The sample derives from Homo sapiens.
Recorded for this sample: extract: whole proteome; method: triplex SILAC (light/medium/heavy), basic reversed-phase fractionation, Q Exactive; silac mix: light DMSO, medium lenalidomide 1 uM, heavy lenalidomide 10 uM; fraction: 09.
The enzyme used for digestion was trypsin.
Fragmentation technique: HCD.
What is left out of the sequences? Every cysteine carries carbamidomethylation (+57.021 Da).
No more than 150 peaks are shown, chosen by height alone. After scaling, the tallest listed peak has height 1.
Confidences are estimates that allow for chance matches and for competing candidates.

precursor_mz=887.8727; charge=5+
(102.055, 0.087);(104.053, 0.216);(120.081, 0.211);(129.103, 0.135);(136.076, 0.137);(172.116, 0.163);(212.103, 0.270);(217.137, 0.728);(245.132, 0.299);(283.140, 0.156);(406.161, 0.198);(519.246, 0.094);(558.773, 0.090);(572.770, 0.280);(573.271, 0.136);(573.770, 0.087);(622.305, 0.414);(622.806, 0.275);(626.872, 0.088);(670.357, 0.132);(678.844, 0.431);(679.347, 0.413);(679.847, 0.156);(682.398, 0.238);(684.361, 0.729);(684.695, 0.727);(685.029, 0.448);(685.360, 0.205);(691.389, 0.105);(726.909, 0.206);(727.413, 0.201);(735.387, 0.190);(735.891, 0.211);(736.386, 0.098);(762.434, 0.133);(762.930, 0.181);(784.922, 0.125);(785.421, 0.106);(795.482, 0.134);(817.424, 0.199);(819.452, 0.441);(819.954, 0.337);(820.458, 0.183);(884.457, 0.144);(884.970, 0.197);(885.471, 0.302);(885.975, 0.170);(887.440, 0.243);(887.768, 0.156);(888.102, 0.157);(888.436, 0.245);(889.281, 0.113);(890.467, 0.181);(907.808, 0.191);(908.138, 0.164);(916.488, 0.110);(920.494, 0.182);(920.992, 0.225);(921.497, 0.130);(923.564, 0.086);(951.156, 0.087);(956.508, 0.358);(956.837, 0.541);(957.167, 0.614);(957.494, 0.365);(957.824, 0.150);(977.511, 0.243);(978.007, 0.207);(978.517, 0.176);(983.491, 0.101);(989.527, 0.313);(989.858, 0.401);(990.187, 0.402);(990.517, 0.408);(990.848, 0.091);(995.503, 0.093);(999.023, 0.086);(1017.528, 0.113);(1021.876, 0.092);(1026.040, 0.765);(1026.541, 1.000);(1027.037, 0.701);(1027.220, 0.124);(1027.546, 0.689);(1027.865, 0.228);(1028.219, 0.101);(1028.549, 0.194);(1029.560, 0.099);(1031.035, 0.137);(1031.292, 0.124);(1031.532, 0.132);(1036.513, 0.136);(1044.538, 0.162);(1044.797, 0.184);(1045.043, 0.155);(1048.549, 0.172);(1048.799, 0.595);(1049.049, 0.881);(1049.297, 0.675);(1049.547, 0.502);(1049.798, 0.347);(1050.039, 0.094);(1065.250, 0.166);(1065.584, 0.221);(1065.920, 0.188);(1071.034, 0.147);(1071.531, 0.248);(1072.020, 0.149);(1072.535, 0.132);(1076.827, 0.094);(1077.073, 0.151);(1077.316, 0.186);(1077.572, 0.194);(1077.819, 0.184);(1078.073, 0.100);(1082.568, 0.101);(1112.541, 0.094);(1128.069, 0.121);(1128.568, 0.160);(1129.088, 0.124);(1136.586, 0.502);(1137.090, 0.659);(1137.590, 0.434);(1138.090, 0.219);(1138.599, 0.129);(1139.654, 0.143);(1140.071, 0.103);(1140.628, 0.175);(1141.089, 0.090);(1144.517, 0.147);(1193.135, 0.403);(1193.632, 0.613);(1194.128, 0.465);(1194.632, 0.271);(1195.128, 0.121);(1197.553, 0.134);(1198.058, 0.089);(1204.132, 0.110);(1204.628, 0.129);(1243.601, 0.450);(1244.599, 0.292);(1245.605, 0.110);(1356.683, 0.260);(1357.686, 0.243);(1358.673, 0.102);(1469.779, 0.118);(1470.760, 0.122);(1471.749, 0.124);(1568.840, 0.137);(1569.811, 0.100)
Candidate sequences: {"MLAEDELRDAVLLVFANKQDLPNAMNAAEITDKLGLHSLR": 0.99}
Modified residues: none
Chemical formula: C193H320N54O61S2
Intensity explained: 66%
Precursor neutral mass: 4434.327 Da
Order taken from the database: M1-L2, A3-A10, F15-K18, Q19-D20, T31-D32, G35-R40
Ion assignments: 102.055 (imm. E); 104.053 (imm. M); 120.081 (imm. F); 212.103 (internal PN); 217.137 (a2); 245.132 (b2); 283.140 (internal PNA); 572.770 (b10++); 573.271 (b10++ 13C); 573.770 (b10++ 13C2); 622.305 (b11++); 622.806 (b11++ 13C); 626.872 (y11++); 678.844 (b12++); 679.347 (b12++ 13C); 679.847 (b12++ 13C2); 682.398 (y6); 684.361 (y19+++); 684.695 (y19+++ 13C); 685.029 (y19+++ 13C2); 685.360 (y19+++ 13C3); 691.389 (y12++); 726.909 (y13++); 727.413 (y13++ 13C); 735.387 (b13++); 735.891 (b13++ 13C); 736.386 (b13++ 13C2); 762.434 (y14++); 762.930 (y14++ 13C); 784.922 (b14++); 785.421 (b14++ 13C); 795.482 (y7); 819.452 (y15++); 819.954 (y15++ 13C); 820.458 (y15++ 13C2); 884.457 (precursor-NH3^5); 884.970 (y16++); 885.471 (b16-NH3++); 885.975 (b16-NH3++ 13C); 920.494 (y17++); 920.992 (y17++ 13C); 921.497 (y17++ 13C2); 923.564 (y8); 956.508 (y26+++); 956.837 (y26+++ 13C); 957.167 (y26+++ 13C2); 957.494 (y26+++ 13C3); 977.511 (y18++); 978.007 (y18++ 13C); 978.517 (y18++ 13C2); 989.527 (y27+++); 989.858 (y27+++ 13C); 990.187 (y27+++ 13C2); 990.517 (y27+++ 13C3); 1017.528 (y19-NH3++); 1026.040 (y19++); 1026.541 (y19++ 13C); 1027.037 (y19++ 13C2); 1027.220 (y28+++); 1027.546 (y19++ 13C3); 1082.568 (y20++); 1136.586 (b20++); 1137.090 (b20++ 13C); 1137.590 (b20++ 13C2); 1138.090 (b20++ 13C3); 1139.654 (y10); 1144.517 (b10); 1193.135 (b21++); 1193.632 (b21++ 13C); 1194.128 (b21++ 13C2); 1194.632 (b21++ 13C3); 1204.132 (y22++); 1204.628 (y22++ 13C); 1243.601 (b11); 1244.599 (b11 13C); 1245.605 (b11 13C2); 1356.683 (b12); 1357.686 (b12 13C); 1469.779 (b13); 1568.840 (b14)